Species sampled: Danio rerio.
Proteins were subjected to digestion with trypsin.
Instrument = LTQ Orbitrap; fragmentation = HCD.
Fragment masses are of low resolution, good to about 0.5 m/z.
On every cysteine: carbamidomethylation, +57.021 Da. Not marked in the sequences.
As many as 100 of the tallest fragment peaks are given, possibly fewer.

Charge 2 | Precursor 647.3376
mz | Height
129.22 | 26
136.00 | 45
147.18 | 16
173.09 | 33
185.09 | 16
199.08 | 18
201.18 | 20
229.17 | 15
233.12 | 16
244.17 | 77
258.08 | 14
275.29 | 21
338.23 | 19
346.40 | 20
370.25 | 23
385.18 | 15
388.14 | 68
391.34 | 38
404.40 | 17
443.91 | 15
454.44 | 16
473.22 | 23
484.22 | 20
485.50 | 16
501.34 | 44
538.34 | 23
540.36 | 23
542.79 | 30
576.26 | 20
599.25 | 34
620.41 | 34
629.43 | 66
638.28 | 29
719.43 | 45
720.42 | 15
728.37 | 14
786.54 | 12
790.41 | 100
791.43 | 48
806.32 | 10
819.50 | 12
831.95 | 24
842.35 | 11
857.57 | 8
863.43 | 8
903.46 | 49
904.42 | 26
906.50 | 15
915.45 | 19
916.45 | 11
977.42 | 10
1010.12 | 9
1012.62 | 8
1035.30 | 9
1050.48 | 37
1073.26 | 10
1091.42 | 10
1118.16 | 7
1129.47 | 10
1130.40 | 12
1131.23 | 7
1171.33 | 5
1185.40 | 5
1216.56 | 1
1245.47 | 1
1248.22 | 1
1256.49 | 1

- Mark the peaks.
  147.18 (y1), 275.29 (y2), 404.40 (y3), 620.41 (y5), 719.43 (y6), 790.41 (y7), 903.46 (y8), 1050.48 (y9), 173.09 (b2), 244.17 (b3), 391.34 (b4), 129.22 (y1-H2O), 501.34 (y4-H2O), 1129.47 (b11-H2O), 638.28 (p-H2O^2), 720.42 (y6+i), 791.43 (y7+i), 904.42 (y8+i)

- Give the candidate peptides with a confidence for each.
  1. DGAFLAVTDEKK | 0.99

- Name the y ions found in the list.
  y1, y2, y3, y5, y6, y7, y8 and y9.

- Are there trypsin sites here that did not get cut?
  1; cleavage was missed after K11.